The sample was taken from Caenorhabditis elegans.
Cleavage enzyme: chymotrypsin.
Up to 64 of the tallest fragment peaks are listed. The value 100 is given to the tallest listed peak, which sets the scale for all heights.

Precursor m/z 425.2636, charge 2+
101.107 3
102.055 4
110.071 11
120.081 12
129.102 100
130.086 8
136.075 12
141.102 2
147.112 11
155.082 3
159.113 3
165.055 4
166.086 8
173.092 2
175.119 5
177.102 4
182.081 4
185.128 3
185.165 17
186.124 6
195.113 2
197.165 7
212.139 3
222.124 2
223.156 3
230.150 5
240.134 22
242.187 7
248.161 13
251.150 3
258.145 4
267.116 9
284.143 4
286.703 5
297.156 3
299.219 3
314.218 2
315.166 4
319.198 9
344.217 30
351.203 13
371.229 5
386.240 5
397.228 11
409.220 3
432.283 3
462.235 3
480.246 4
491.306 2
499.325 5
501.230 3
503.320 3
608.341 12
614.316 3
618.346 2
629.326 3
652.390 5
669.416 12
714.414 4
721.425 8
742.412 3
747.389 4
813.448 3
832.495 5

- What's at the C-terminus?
  Phenylalanine, i.e. F.

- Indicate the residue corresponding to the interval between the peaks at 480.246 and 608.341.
  The two peaks differ by 128.095; this matches lysine (K), residue mass 128.095.

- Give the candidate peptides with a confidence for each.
  1) KLKEKGF (0.99)

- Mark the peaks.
  - a1, 101.107
- E immonium, 102.055
- F immonium, 120.081
- y1, 166.086
- b2, 242.187
- y3, 351.203
- y4-18, 462.235
- y4, 480.246
- b4, 499.325
- y5, 608.341
- y6, 721.425

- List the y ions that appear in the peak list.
  y1, y3, y4, y5 and y6.